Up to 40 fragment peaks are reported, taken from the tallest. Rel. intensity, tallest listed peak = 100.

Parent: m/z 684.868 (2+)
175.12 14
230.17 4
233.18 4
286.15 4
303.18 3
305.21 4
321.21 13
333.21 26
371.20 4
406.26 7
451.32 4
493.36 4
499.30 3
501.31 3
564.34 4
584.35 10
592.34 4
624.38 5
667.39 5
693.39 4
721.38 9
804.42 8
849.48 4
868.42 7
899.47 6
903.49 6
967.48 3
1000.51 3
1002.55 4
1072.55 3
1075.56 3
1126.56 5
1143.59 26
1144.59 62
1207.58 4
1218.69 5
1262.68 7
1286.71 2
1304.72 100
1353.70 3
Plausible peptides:
* [TMTpro]-TWEM[Oxidation]VVQR: 0.99
Formula: C54[13C]7H98N14[15N]2O17S; Bonds covered: 7 of 7; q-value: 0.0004; Observed mass: 1367.721 Da; Order taken from the database: none
Fragment matches:
175.12 14 y1
230.17 4 ?
233.18 4 ?
286.15 4 y2-NH3
303.18 3 y2
305.21 4 cleaved tag
321.21 13 ?
333.21 26 ?
371.20 4 ?
406.26 7 b1
451.32 4 ?
493.36 4 ?
499.30 3 ?
501.31 3 y4
564.34 4 a2
584.35 10 y5-CH4SO
592.34 4 b2
624.38 5 ?
667.39 5 ?
693.39 4 a3
721.38 9 b3
804.42 8 b4-CH4SO
849.48 4 ?
868.42 7 b4
899.47 6 y7-CH4SO
903.49 6 b5-CH4SO
967.48 3 b5
1000.51 3 ?
1002.55 4 b6-CH4SO
1072.55 3 ?
1075.56 3 ?
1126.56 5 ?
1143.59 26 ?
1144.59 62 ?
1207.58 4 ?
1218.69 5 ?
1262.68 7 ?
1286.71 2 ?
1304.72 100 ?
1353.70 3 ?

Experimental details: Material from Mus musculus was analysed. Recorded for this sample: strain: C57BL/6J; genotype: wild type; mixed in run: ages 6, 15, 24 and 30 months. The protease used was trypsin. Instrument: Orbitrap Fusion Lumos.